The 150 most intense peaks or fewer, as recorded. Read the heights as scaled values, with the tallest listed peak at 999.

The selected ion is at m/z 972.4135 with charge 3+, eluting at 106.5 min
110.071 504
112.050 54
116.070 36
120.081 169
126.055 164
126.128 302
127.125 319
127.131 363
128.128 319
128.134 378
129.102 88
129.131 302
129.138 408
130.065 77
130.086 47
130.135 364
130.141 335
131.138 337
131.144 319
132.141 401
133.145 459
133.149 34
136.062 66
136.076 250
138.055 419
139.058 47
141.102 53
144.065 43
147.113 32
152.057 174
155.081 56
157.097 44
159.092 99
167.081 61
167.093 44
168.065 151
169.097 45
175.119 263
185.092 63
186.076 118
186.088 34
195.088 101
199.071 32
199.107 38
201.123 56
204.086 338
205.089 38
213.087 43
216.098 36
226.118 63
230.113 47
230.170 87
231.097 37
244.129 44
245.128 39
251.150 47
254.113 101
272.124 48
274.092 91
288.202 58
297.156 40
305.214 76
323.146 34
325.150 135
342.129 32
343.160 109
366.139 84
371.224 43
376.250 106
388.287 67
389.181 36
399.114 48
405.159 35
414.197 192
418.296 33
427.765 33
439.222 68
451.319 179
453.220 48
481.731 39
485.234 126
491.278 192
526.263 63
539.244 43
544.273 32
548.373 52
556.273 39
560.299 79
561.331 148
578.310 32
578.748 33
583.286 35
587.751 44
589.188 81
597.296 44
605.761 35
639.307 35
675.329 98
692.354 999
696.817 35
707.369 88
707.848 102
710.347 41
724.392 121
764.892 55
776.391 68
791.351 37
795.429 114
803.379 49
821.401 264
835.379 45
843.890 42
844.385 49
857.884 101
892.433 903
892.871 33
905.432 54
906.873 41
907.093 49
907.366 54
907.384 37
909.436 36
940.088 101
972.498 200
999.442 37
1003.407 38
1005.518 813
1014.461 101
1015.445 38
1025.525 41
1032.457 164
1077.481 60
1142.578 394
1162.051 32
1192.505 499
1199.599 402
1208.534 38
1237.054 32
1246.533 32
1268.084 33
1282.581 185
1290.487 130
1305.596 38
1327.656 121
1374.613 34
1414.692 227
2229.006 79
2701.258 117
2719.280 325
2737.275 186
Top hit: [+304.2071]-ADS[+79.9663]FS[+79.9663]EGDDLSQGHLAEPC[+57.0215]FLR [very high, 99%]
Modified residues: a TMTpro tag on the N-terminus, phosphorylation on S3, phosphorylation on S5 and carbamidomethylation on C19; Chemical formula: C112[13C]7H182N30[15N]2O47P2S; Share of listed intensity explained: 56%; Bonds covered: 12 of 21; Protein's organism: Rattus norvegicus; Measured neutral mass: 2914.219 Da; Stretches of unproven order: S3-L10, P18-F20
Peak annotations: [(175.12, "y1"), (288.20, "y2"), (692.35, "y5"), (821.40, "y6"), (892.43, "y7"), (1005.52, "y8"), (1142.58, "y9"), (1199.60, "y10"), (1327.66, "y11"), (1414.69, "y12"), (707.85, "y12²⁺"), (376.25, "b1"), (491.28, "b2"), (675.33, "y5-NH3"), (803.38, "y6-H2O"), (560.30, "b3-H3PO4"), (707.37, "b4-H3PO4"), (1003.41, "b6-H3PO4"), (1290.49, "b9-H3PO4"), (906.87, "b14-H3PO4²⁺"), (167.09, "int. GH-CO"), (186.09, "int. QG"), (195.09, "int. GH"), (201.12, "int. LS"), (216.10, "int. SQ"), (251.15, "int. HL"), (323.15, "int. QGH"), (405.16, "int. PC[+57.0215]F"), (110.07, "H immonium"), (120.08, "F immonium"), (305.21, "intact tag"), (126.13, "reporter ion"), (127.13, "reporter ion"), (127.13, "reporter ion"), (128.13, "reporter ion"), (128.13, "reporter ion"), (129.13, "reporter ion"), (129.14, "reporter ion"), (130.14, "reporter ion"), (130.14, "reporter ion"), (131.14, "reporter ion"), (131.14, "reporter ion"), (132.14, "reporter ion"), (133.15, "reporter ion"), (133.15, "reporter ion")]

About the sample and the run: The sample was prepared from Rattus norvegicus. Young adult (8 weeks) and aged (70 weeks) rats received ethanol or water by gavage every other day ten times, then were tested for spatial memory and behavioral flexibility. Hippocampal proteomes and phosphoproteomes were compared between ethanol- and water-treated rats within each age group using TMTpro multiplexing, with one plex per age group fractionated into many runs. Conditions of this sample: material: hippocampus; time: young adult (8 weeks old at start); extract: phosphopeptide enrichment; tmt mix: ethanol gavage and water gavage rats; fraction: 10. Digestion of the proteins employed trypsin. The mass spectrometer was Q Exactive HF.